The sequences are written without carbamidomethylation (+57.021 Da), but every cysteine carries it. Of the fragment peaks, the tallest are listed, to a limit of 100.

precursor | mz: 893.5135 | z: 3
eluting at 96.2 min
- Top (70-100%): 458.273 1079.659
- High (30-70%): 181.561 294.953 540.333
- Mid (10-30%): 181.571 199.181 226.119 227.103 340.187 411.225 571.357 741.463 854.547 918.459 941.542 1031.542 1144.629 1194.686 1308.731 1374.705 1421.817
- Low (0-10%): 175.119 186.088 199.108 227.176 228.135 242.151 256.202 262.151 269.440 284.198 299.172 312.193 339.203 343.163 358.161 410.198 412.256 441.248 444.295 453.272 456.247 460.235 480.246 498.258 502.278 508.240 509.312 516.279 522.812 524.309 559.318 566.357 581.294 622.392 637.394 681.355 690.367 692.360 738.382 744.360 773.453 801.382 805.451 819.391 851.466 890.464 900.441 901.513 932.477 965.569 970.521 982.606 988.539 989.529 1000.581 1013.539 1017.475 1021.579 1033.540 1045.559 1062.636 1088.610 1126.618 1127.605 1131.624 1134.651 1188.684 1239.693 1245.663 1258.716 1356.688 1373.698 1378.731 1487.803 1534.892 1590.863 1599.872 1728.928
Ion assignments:
  175.119 y1
  199.108 PE-CO internal
  199.181 a2
  226.119 PQ internal
  227.103 PE internal
  227.176 b2
  228.135 LN internal
  242.151 QL internal
  256.202 LK(+42.01)-CO internal
  262.151 y2
  284.198 LK(+42.01) internal
  339.203 PQL internal
  340.187 LPE internal
  343.163 LND internal
  411.225 PEIA internal
  412.256 QLK(+42.01) internal
  441.248 y4-NH3
  453.272 b4
  456.247 LLND internal
  458.273 y4
  498.258 PEIAS internal
  509.312 PQLK(+42.01) internal
  540.333 y9++
  566.357 b5
  571.357 y5
  622.392 PQLK(+42.01)I internal
  637.394 b6
  741.463 y6
  854.547 y7
  970.521 b9-H2O
  982.606 y8
  988.539 b9
  1021.579 y18++
  1045.559 b10
  1062.636 y9-NH3
  1079.659 y9
  1126.618 b11-H2O
  1144.629 b11
  1194.686 y10
  1239.693 b12-H2O
  1308.731 y11
  1421.817 y12
  1534.892 y13
  1599.872 b15
Rank 1: ILPEIASTYGVLLNDPQLK(+42.01)IPVSR (very strong)
Elemental formula: C123H204N30O36 | Mass error: +4.9 ppm | Share of listed intensity explained: 63% | Bonds covered: 18 of 23 | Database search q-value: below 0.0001 | Taxon: Saccharomyces cerevisiae | Measured neutral mass: 2677.519 Da | Stretches of unproven order: P3-E4, S7-Y9, P21-V22

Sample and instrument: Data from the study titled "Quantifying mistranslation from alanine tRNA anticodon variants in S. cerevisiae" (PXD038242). Sampled organism(s): Saccharomyces cerevisiae. Conditions of this sample: material: cells; medium: medium lacking leucine and uracil. Digestion of the proteins employed trypsin. Recorded with HCD fragmentation (instrument: Orbitrap Eclipse).